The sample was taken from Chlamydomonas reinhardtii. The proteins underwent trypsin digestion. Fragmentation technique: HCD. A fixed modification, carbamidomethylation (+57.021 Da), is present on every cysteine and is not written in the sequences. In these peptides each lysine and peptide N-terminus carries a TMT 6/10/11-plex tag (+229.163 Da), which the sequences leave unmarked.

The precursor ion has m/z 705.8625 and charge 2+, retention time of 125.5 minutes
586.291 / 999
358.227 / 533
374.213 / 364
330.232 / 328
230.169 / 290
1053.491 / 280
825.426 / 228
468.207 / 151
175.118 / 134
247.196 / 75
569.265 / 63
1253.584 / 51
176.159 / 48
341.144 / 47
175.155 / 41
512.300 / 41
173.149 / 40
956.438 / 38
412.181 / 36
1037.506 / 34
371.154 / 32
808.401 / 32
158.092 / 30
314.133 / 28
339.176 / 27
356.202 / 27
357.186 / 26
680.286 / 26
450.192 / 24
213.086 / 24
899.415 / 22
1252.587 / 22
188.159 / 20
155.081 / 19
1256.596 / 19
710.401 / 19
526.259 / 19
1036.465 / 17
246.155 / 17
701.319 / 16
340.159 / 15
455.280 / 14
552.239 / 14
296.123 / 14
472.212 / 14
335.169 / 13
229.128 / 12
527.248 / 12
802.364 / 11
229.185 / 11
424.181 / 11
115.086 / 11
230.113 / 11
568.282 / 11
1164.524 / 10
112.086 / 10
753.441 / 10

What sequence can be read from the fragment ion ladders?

The precursor is at m/z 705.8625, its charge is 2+, and its neutral mass is 1409.710 Da.

y series, C-terminal end first, starting from the mass of water plus a proton (19.018):
y1 175.118: +156.100 = R
y2 246.155: +71.037 = A
y3 374.213: +128.058 = Q
y5 586.291: +212.078 = a gap that may be D + P (this step gives no order)
y6 701.319: +115.028 = D
y7 802.364: +101.045 = T
y8 899.415: +97.051 = P
y9 956.438: +57.023 = G
y10 1053.491: +97.053 = P
From the last y ion to the intact peptide (MH+): 357.23 = Q with the terminal +229.16

b fragments, read from the N-terminus, starting with one proton (1.007):
b1 358.227: +357.220 = Q with the terminal +229.16
b2 455.280: +97.053 = P
b3 512.300: +57.020 = G
b5 710.401: +198.101 = a gap that may be P + T (this step gives no order)
b6 825.426: +115.025 = D
b8 1037.506: +212.080 = a gap that may be D + P (this step gives no order)
Beyond the last b ion, up to the whole peptide (MH+, less water): 355.20 = a gap, not read here

Sequence with mass gaps: QPGPTD{212.080}QAR.

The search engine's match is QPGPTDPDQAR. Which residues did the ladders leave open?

212.080 Da is PD, whose residues add up to 212.080.
The peptide's calculated mass is 1409.710 Da.

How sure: 99%
Marked peaks:
m/z 112.086: imm(R-17)
m/z 155.081: int PG
m/z 158.092: y1-17
m/z 175.118: y1
m/z 213.086: int DP
m/z 229.128: y2-17
m/z 230.169: whole tag
m/z 246.155: y2
m/z 296.123: int PTD-18
m/z 314.133: int PTD
m/z 330.232: a1
m/z 341.144: int PDQ
m/z 356.202: y3-18
m/z 357.186: y3-17
m/z 358.227: b1
m/z 371.154: int GPTD
m/z 374.213: y3
m/z 412.181: int PDQA
m/z 455.280: b2
m/z 468.207: int PGPTD
m/z 472.212: y4-17
m/z 512.300: b3
m/z 527.248: y10^2+
m/z 568.282: y5-18
m/z 569.265: y5-17
m/z 586.291: y5
m/z 701.319: y6
m/z 710.401: b5
m/z 802.364: y7
m/z 808.401: b6-17
m/z 825.426: b6
m/z 899.415: y8
m/z 956.438: y9
m/z 1036.465: y10-17
m/z 1037.506: b8
m/z 1053.491: y10